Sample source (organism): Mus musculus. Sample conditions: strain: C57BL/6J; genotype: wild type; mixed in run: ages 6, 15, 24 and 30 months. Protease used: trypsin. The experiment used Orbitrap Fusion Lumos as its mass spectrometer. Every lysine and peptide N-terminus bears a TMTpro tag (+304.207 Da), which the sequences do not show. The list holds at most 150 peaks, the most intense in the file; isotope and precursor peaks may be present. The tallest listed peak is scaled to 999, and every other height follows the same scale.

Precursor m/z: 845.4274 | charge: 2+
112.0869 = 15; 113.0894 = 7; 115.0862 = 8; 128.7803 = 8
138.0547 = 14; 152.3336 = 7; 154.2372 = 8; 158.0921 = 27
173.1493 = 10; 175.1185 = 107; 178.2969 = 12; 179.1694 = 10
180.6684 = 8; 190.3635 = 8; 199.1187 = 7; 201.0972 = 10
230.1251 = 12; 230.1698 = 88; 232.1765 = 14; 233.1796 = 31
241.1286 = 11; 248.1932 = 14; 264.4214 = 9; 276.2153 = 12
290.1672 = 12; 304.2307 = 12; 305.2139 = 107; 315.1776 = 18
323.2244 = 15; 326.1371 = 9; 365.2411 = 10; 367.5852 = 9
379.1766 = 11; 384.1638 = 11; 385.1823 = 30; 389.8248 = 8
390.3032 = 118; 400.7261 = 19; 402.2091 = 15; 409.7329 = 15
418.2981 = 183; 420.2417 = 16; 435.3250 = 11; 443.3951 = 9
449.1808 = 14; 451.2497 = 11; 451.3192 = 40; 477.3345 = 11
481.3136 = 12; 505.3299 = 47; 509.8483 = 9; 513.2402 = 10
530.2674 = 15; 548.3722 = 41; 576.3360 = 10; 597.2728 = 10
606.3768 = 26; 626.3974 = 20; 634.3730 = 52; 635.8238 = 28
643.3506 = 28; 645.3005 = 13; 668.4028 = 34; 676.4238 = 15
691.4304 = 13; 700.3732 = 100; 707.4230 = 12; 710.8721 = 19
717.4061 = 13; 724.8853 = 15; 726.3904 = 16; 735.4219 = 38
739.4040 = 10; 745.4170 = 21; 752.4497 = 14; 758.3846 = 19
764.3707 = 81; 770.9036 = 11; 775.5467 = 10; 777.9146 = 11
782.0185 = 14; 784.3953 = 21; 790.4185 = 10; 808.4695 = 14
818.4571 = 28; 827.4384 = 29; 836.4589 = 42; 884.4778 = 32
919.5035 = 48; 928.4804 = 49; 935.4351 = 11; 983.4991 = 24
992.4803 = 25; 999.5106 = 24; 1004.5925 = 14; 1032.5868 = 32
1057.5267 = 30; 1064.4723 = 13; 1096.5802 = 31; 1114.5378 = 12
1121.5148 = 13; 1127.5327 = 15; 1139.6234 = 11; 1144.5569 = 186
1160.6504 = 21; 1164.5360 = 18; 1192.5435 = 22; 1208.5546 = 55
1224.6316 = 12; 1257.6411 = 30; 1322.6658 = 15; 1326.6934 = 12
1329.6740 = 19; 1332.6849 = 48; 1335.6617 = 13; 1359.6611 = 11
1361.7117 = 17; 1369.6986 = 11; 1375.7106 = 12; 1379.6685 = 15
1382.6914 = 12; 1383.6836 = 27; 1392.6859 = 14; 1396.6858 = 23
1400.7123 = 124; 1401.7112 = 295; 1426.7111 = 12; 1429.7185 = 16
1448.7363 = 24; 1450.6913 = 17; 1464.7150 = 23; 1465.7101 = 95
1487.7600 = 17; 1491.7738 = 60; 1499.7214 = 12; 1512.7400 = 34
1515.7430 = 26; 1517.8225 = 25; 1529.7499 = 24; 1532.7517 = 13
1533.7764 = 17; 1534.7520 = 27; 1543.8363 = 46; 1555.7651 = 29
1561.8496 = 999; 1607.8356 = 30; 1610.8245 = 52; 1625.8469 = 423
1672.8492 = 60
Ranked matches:
1. ISETTM(ox)LQSGM(ox)R (prob. 0.99)
Chemical formula: C62[13C]7H121N17[15N]2O25S2
Monoisotopic mass: 1688.8398 Da
Matched intensity: 22%
Source protein: Afadin (Afdn, Q9QZQ1)
Location: 477-488
Neutral mass: 1688.840 Da
Explained peaks: immonium R-NH3 at 112.09; y1-NH3 at 158.09; y1 at 175.12; cleaved tag at 305.21; y3-CH4SO at 315.18; y3 at 379.18; a1 at 390.30; y4-CH4SO at 402.21; b1 at 418.30; y4-NH3 at 449.18; a2 at 477.33; b2 at 505.33; y5-CH4SO at 530.27; a3 at 606.38; b3 at 634.37; y6-CH4SO at 643.35; a4 at 707.42; b4-H2O at 717.41; b4 at 735.42; a5 at 808.47; b5-H2O at 818.46; b5 at 836.46; b6-CH4SO at 919.50; b6 at 983.50; y9-CH4SO at 992.48; b7-CH4SO at 1032.59; b7 at 1096.58; b8-CH4SO at 1160.65; y11-CH4SO at 1208.55; b8 at 1224.63; b11 at 1515.74